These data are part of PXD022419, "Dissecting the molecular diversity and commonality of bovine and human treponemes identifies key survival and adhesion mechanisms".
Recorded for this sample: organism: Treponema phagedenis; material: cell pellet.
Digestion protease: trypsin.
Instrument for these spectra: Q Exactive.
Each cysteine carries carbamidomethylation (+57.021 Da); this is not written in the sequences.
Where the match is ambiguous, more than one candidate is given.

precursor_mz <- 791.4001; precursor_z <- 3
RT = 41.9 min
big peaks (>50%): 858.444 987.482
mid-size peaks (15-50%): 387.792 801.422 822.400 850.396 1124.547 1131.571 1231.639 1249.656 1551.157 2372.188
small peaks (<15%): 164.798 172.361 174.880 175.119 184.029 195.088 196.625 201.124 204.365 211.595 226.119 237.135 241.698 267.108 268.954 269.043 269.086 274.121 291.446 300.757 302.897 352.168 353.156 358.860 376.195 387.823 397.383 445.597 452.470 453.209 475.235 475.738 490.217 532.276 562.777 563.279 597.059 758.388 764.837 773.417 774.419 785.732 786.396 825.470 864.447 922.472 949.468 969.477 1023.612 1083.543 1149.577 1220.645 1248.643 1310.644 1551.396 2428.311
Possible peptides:
1. HGTGHGVGFVLSVHEGPQSISNR [near certain]
Formula: C102H158N34O32 | Precursor mass error: +0.1 ppm | Intensity explained: 67% | Bonds covered: 15 of 22 | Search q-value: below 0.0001
Annotated peaks: 175.119: y1 | 195.088: b2 | 201.124: LS internal | 226.119: PQ internal | 237.135: VH internal | 267.108: HE internal | 274.121: b6++ | 352.168: b8++ | 353.156: b4 | 376.195: y3 | 453.209: SVHE internal | 475.235: b10++ | 490.217: b5 | 562.777: y10++ | 785.732: precursor-NH3+++ | 786.396: b16++ | 801.422: y7 | 822.400: a9 | 850.396: b9 | 858.444: y8 | 949.468: b10 | 969.477: y9-H2O | 987.482: y9 | 1124.547: y10 | 1131.571: b12-H2O | 1149.577: b12 | 1248.643: b13 | 1310.644: y12 | 2372.188: precursor